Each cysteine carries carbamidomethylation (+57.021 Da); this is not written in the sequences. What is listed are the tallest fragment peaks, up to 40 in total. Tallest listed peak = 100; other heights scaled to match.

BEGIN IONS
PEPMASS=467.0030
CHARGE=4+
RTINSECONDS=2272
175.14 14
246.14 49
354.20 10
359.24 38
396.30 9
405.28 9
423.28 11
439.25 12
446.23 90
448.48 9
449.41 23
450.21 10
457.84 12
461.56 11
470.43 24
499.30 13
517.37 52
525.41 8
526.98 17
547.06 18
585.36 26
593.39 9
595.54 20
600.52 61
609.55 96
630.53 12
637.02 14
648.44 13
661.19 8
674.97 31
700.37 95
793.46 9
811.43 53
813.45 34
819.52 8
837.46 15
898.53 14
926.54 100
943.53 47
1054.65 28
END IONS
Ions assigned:
y1 +R	175.14
y2 +A	246.14
y3 +I	359.24
y4 +S	446.23
y5 +A	517.37
y6 +M	648.44
y7 +Y	811.43
y9^2+ +LK	526.98
b5	585.36
b6 +D	700.37
b7 +L	813.45
b8 +L	926.54
b9 +K	1054.65
b10^2+ +Y	609.55
b11^2+ +M	674.97
y5-18	499.30
y7-18	793.46
b10-18^2+	600.52
y8^2+ or b4	470.43
Top candidate: VRVDDDLLKYMASIAR
P(correct): 0.99
Molecular formula: C81H137N23O25S; Bond coverage: 11 of 15; Observed mass: 1863.983 Da

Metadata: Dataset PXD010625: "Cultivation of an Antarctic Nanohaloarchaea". Sample conditions: run type: fraction series; organism: Candidatus Nanohaloarchaeum antarcticus with Halorubrum lacusprofundi (enrichment co-culture); material: cells (whole cell protein extract); extract: SDS-PAGE gel slice, in-gel trypsin digest; fraction: gel slice below 52 kDa. Proteolysis: trypsin. The peptides were measured on Orbitrap Fusion Lumos. Fragment tolerance: 0.5 m/z.